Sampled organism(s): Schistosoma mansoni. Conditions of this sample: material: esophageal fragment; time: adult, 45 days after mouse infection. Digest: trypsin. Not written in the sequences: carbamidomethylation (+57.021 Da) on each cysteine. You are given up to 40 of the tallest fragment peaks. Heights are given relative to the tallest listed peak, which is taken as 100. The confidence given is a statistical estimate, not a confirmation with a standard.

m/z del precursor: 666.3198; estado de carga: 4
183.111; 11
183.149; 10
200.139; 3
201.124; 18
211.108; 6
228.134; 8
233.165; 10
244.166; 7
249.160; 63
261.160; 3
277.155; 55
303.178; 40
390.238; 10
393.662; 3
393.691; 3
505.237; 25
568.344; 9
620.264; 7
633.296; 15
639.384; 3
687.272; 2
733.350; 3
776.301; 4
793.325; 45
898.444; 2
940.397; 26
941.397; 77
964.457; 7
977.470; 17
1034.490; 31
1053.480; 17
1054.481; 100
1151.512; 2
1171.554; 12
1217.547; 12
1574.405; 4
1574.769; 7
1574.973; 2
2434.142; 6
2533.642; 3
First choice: INPICHVCQQQIHGPFIDTNDR
Match confidence: 90%
Could also be: none
PTMs: only the fixed ones
Molecular formula: C113H176N36O35S2
Calculated monoisotopic mass: 2661.2540 Da
Error: -1.5 ppm
Intensity explained: 17%
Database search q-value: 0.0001
From protein: Putative lim domain (A0A3Q0KQT0)
Protein positions: 230-251
Observed mass: 2661.250 Da
Fragment ions:
a(2): 200.139
b(2)-NH3: 211.108
b(2): 228.134
y(4): 505.237
y(5): 620.264
y(6): 733.350
y(16) 2+: 964.457
y(8): 977.470
y(9): 1034.490
y(10): 1171.554